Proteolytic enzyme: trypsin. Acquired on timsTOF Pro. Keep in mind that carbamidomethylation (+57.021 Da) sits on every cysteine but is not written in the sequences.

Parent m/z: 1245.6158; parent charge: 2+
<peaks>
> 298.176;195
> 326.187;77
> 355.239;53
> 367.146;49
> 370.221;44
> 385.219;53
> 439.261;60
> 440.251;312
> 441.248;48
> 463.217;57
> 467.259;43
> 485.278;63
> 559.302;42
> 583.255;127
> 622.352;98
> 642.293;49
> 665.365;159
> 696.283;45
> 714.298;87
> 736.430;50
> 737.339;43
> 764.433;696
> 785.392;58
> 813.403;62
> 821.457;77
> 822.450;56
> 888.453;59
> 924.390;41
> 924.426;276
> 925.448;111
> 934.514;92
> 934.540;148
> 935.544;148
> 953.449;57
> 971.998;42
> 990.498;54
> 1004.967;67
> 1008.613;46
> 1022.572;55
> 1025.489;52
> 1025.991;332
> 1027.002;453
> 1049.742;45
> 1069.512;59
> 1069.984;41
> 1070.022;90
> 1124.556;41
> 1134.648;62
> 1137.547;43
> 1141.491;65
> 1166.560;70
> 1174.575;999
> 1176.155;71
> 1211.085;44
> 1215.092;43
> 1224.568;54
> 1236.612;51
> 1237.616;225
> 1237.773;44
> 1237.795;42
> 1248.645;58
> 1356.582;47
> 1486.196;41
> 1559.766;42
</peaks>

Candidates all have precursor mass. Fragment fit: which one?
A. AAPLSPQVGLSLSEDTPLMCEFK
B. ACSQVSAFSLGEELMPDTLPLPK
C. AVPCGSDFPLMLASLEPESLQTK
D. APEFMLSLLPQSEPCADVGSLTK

A. How many b and y ions does each candidate match? 14 for A, 0 for B, 1 for C and 0 for D.

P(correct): 99%
Peaks accounted for:
- y4, 583.255
- y5, 714.298
- y7, 924.426
- y8, 1025.489
- y11, 1356.582
- y18²⁺, 1025.991
- y19²⁺, 1069.512
- y21²⁺, 1174.575
- b5, 440.251
- b7, 665.365
- b8, 764.433
- b9, 821.457
- b10, 934.540
- b12, 1134.648
- y5-H2O, 696.283
- precursor-H2O²⁺, 1236.612
- int(PLS), 298.176
- int(PLSPQV), 622.352
- b10 iso1, 935.544
- y19²⁺ iso1, 1070.022